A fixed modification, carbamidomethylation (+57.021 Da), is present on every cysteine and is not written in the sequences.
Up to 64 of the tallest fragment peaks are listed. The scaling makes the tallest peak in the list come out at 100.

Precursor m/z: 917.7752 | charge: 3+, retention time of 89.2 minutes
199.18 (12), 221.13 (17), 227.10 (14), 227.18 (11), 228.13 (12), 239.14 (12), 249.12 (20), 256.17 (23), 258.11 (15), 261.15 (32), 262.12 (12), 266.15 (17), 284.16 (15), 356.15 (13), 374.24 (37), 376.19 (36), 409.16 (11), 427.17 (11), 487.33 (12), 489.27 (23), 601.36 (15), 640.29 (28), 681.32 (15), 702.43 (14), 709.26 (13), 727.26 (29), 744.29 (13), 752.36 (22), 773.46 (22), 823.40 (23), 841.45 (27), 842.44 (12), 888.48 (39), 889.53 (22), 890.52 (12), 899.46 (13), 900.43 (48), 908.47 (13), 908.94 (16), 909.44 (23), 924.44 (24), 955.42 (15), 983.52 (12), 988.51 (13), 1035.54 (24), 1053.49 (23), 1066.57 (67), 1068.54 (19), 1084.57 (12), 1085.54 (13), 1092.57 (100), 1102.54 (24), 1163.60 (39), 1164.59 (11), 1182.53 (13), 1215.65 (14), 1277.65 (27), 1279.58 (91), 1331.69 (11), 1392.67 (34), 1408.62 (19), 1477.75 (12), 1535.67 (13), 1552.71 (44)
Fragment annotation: 681.32 = y(5), 752.36 = y(6), 823.40 = y(7), 924.44 = y(8), 1053.49 = y(9), 1182.53 = y(10), 1279.58 = y(11), 640.29 = y(11)++, 1408.62 = y(12), 227.18 = b(2), 841.45 = b(9), 988.51 = b(10), 1102.54 = b(11), 1215.65 = b(12), 1085.54 = b(11)-NH3, 199.18 = a(2), 356.15 = int EPE
Sequences that fit:
- LLGADSANVFNIQEPEETAANQEYK, 99%
Modifications: none
Elemental formula: C119H183N31O44
Theoretical neutral mass: 2750.3035 Da
Precursor error: +0.1 ppm
Share of listed intensity explained: 27%
Bonds covered: 13 of 24
Neutral mass: 2750.304 Da

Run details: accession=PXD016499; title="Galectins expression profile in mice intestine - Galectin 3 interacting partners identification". The sample was obtained from Mus musculus. The sample: strain: C57BL/6; material: jejunum enterocytes. Digestion protease: trypsin. Spectra were acquired by HCD fragmentation.